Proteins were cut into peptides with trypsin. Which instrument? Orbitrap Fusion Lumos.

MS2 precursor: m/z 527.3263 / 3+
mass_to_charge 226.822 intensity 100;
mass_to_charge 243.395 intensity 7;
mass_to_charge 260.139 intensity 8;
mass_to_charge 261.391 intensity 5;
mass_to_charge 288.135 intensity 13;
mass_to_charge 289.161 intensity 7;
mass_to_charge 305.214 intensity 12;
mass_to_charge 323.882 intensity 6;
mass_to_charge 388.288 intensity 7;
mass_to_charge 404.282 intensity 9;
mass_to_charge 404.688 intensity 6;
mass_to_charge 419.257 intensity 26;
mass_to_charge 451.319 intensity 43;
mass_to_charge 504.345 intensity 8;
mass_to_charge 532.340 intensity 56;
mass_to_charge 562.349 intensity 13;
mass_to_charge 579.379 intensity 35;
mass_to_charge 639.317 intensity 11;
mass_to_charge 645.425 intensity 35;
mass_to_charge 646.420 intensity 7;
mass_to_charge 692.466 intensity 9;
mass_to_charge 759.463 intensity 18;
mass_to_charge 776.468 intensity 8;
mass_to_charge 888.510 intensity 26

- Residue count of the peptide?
  It contains 8 residues.

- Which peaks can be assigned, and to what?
  451.319  y1
579.379  y2
692.466  y3
419.257  b1
532.340  b2
645.425  b3
759.463  b4
888.510  b5
562.349  y2-17
504.345  a2
305.214  whole tag

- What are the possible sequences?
  [+304.2071]-NILNELQK[+304.2071] (firm)

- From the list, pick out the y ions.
  y1, y2 and y3.

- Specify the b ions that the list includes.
  b1, b2, b3, b4 and b5.

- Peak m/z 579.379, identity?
  m/z 579.379: y2, the last 2 residues (QK), charge 1+.

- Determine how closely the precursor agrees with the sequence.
  That is an error of -1.2 ppm, since the calculated m/z is 527.3270.